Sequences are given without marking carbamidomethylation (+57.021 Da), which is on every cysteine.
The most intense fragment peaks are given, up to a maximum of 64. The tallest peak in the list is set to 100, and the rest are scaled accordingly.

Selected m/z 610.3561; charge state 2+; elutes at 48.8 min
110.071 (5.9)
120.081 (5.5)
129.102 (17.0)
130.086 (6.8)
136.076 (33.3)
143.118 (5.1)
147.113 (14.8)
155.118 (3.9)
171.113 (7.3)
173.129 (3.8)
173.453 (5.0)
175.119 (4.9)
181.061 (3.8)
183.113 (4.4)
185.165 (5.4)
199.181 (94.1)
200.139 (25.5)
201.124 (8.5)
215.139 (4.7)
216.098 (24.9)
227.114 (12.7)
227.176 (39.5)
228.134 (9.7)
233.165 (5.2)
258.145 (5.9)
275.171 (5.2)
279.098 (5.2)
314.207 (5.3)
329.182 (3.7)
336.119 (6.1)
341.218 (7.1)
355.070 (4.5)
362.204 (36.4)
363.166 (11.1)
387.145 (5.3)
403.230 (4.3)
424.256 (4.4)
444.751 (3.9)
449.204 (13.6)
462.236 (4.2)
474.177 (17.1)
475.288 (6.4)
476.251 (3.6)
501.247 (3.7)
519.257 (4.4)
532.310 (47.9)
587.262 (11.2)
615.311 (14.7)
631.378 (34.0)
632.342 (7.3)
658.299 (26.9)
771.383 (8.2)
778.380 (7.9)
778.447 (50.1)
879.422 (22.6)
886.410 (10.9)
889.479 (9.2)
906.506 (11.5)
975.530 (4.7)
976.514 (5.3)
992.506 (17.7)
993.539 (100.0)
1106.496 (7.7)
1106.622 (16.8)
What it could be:
1. ILSQFVGISQK (confident)
Modifications: none
Formula: C56H94N14O16
Theoretical neutral mass: 1218.6972 Da
Precursor mass error: +0.3 ppm
Explained intensity: 65%
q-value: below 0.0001
Order not shown by the fragments: none
What each peak is:
imm(F) 120.081
y(1)-H2O 129.102
y(1)-NH3 130.086
internal GI-CO 143.118
y(1) 147.113
internal GI 171.113
internal LS-CO 173.129
internal LS-H2O 183.113
a(2) 199.181
internal LS 201.124
internal SQ 216.098
b(2) 227.176
y(2)-NH3 258.145
y(2) 275.171
b(3) 314.207
internal LSQ 329.182
y(3) 362.204
internal SQF 363.166
b(4)-H2O 424.256
y(8)-H2O^2+ 444.751
internal SQFV 462.236
y(4) 475.288
internal LSQF 476.251
y(5) 532.310
y(6) 631.378
y(7) 778.447
y(8)-NH3 889.479
y(8) 906.506
y(9)-H2O 975.530
y(9)-NH3 976.514
y(9) 993.539
y(10) 1106.622
Further peaks fit a co-eluting peptide: NLLTYPDVER (2+, m/z 610.32): y(1) 175.119, b(2) 228.134, b(3) 341.218, y(3) 403.230, y(5) 615.311, y(7) 879.422, y(8) 992.506

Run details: Species listed for the study: Sulfurospirillum multivorans and Sulfurospirillum cavolei NBRC 109482. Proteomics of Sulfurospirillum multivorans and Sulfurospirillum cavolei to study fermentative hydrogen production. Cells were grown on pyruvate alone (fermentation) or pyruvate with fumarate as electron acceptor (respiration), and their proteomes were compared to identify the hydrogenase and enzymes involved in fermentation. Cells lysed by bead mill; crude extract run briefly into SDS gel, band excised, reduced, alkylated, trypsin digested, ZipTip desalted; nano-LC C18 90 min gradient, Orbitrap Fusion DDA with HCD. The sample: material: cells; extract: crude extract, short SDS gel cleanup. The protein sample was treated with trypsin for digestion. Spectra were acquired by HCD fragmentation; the instrument was Orbitrap Fusion.